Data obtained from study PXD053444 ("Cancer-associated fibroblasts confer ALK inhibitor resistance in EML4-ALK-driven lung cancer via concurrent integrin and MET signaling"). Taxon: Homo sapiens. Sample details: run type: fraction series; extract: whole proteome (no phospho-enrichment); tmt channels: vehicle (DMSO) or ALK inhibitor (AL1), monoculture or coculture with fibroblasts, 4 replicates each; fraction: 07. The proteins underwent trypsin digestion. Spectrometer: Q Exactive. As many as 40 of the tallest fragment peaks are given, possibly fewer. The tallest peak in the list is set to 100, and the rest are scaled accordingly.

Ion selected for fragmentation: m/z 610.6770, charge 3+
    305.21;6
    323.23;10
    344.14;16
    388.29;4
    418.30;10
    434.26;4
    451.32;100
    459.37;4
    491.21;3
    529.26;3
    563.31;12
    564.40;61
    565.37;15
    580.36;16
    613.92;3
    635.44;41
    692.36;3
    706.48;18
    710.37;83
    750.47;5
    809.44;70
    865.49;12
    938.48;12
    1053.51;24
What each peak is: 451.32 is y1 | 564.40 is y2 | 635.44 is y3 | 706.48 is y4 | 434.26 is b1 | 710.37 is b3 | 809.44 is b4 | 938.48 is b5 | 1053.51 is b6 | 692.36 is b3-H2O | 344.14 is internal VED | 491.21 is internal FVED | 305.21 is whole tag
Sequence: [TMTpro]-EEFVEDAAALK[TMTpro] (very strong)
Mods: a TMTpro tag on the N-terminus and a TMTpro tag on K11 | Monoisotopic mass: 1829.0068 Da | Precursor error: +1.3 ppm | Intensity explained: 83% | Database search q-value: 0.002 | Source protein: Protein unc-45 homolog A (UNC45A, Q9H3U1) | Position in protein: 562-572 | Species: Homo sapiens | Residues whose order the peaks leave open: E2-F3